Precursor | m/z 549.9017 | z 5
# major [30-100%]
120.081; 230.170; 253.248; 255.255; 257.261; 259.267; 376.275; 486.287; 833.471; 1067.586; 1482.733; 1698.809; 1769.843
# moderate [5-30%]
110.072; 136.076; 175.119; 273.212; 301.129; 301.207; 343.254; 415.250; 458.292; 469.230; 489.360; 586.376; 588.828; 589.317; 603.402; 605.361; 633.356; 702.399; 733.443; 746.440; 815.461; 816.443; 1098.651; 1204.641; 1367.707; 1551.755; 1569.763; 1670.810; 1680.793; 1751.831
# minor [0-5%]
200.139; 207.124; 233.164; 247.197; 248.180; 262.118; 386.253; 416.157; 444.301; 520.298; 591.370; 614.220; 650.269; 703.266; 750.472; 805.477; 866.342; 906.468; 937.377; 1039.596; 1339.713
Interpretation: [TMT6plex]-ANAFLSPHHYDSEAILFNIK[TMT6plex]
Assignment confidence: 99%
Alternatives: none
Calculated monoisotopic mass: 2744.4692 Da; Error: +1.1 ppm; Taxon: Pisum sativum; Precursor neutral mass: 2744.472 Da; Order not fixed by the main ion series: P7-H8
Fragment annotation: Imm-F = 120.08 | y1 = 376.28 | b13 = 1698.81 | b14 = 1769.84 | intact tag = 230.17 | b3 = 486.29 | b11 = 1482.73 | b8 = 1067.59 | b6 = 833.47 | Imm-H = 110.07 | b4 = 633.36 | b9 = 1204.64 | y2 = 489.36 | b13-H2O = 1680.79 | b5 = 746.44 | y3 = 603.40 | b2 = 415.25 | y3-NH3 = 586.38 | b12-H2O = 1551.76 | a13 = 1670.81 | a3 = 458.29 | b10 = 1367.71 | y4-NH3 = 733.44 | b12 = 1569.76 | b1 = 301.21 | b6-NH3 = 816.44 | Imm-Y = 136.08 | b14-H2O = 1751.83 | b6-H2O = 815.46 | a4 = 605.36 | internal HY = 301.13 | a1 = 273.21 | internal HYD = 416.16 | a10 = 1339.71 | y4 = 750.47 | internal FN = 262.12 | internal PHHYD = 650.27 | a6 = 805.48 | a8 = 1039.60

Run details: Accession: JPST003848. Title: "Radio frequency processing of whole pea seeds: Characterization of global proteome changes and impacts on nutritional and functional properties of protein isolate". The sample was taken from Lathyrus oleraceus subsp. oleraceus. Sample details: material: seed protein isolate. Digestion: trypsin. MS instrument: Q Exactive.